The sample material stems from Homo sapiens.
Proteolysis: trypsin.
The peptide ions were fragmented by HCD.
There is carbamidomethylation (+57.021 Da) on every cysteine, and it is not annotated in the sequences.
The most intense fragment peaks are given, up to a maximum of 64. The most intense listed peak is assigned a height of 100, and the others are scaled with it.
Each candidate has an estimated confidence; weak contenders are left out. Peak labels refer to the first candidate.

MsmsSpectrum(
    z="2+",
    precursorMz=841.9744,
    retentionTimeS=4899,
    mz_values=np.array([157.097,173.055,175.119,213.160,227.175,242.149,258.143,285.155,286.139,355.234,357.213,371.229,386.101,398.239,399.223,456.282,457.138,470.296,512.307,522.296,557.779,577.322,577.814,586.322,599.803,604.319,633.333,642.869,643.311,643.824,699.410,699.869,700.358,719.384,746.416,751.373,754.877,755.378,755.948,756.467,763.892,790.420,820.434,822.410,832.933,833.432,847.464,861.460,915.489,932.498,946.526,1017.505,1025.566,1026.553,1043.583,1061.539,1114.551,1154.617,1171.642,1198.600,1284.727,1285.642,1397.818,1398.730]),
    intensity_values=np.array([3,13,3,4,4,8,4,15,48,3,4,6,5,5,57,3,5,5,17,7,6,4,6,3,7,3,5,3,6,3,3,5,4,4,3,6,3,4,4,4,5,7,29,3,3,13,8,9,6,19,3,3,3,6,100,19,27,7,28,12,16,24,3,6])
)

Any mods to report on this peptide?
Reportable modification: yes; carbamylation on the N-terminus.

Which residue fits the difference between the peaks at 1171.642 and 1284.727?
Subtraction gives 113.085, which matches the residue mass of leucine or isoleucine (L/I) (113.084).

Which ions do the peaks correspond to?
| m/z | ion |
|---|---|
| 1043.583 | y(9) |
| 399.223 | b(3) |
| 286.139 | b(2) |
| 1171.642 | y(10) |
| 512.307 | b(4) |
| 1284.727 | y(11) |
| 173.055 | b(1) |
| 242.149 | int LQ |
| 847.464 | y(7) |
| 522.296 | y(9)++ |
| 1154.617 | y(10)-NH3 |
| 371.229 | a(3) |
| 577.814 | y(10)-NH3++ |
| 1026.553 | y(9)-NH3 |
| 633.333 | y(5) |
| 577.322 | y(10)-H2O++ |
| 258.143 | a(2) |
| 755.948 | y(13)++ |
| 227.175 | int LL |
| 699.410 | y(12)++ |
| 1025.566 | y(9)-H2O |
| 586.322 | y(10)++ |
| 642.869 | y(11)++ |
| 946.526 | y(8) |
| 355.234 | int LLQ |
| 746.416 | y(6) |
| 1397.818 | y(12) |

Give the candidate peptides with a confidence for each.
* (carb)-ELLLQPVTISRNEK - 99%